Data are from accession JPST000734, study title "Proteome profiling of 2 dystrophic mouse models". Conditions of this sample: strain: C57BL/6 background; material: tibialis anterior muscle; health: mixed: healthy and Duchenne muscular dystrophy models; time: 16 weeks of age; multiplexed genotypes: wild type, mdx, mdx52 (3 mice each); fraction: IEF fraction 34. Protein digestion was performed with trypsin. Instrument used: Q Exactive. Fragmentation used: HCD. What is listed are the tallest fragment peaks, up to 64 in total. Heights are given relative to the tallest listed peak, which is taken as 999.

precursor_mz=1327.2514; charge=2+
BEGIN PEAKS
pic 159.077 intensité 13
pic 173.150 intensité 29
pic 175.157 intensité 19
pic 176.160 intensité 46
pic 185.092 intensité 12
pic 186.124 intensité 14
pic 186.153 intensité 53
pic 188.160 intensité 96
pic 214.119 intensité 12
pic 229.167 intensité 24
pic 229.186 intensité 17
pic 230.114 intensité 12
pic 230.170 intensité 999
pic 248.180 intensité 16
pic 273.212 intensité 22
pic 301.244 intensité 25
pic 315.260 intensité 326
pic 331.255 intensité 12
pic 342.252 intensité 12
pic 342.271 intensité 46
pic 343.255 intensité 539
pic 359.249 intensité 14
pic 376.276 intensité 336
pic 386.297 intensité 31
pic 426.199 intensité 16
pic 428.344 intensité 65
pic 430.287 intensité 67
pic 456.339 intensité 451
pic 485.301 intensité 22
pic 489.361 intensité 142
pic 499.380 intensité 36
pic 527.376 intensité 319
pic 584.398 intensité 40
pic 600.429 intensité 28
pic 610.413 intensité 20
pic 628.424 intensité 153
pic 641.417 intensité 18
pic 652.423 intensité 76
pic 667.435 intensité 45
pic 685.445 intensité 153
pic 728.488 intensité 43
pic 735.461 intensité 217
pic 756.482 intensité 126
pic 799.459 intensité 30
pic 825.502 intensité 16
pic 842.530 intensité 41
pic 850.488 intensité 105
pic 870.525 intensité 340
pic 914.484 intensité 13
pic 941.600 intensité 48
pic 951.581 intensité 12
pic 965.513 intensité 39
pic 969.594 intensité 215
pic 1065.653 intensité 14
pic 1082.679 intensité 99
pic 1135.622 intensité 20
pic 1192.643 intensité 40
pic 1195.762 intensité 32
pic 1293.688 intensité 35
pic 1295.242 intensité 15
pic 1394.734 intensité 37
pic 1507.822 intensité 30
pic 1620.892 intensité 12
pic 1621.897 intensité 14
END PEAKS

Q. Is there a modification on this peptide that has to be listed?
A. Yes: a TMT 6/10/11-plex tag on the N-terminus, oxidation on M18 and a TMT 6/10/11-plex tag on K21.

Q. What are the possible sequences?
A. (tmt)-ILATGANVILTTGGIDDM(ox)YLK(tmt) (almost certain, 99%)

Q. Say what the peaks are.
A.
  376.276 y1+
  489.361 y2+
  652.423 y3+
  799.459 y4+
  914.484 y5+
  343.255 b1+
  456.339 b2+
  527.376 b3+
  628.424 b4+
  685.445 b5+
  756.482 b6+
  870.525 b7+
  969.594 b8+
  1082.679 b9+
  1195.762 b10+
  359.249 y1-NH3+
  735.461 y4-CH4SO+
  850.488 y5-CH4SO+
  965.513 y6-CH4SO+
  1135.622 y8-CH4SO+
  1192.643 y9-CH4SO+
  1293.688 y10-CH4SO+
  1394.734 y11-CH4SO+
  1507.822 y12-CH4SO+
  610.413 b4-H2O+
  667.435 b5-H2O+
  951.581 b8-H2O+
  1065.653 b9-NH3+
  315.260 a1+
  428.344 a2+
  499.380 a3+
  600.429 a4+
  728.488 a6+
  842.530 a7+
  941.600 a8+
  1295.242 precursor-CH4SO++
  159.077 int(TG)
  186.124 int(NV-CO)
  214.119 int(NV)
  230.114 int(ATG)
  230.170 intact tag

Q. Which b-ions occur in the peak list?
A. b1, b2, b3, b4, b5, b6, b7, b8, b9 and b10.

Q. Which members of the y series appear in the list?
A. y1, y2, y3, y4 and y5.

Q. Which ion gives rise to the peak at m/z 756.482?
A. m/z 756.482 is b6+: the first 6 residues (ILATGA), charge 1+.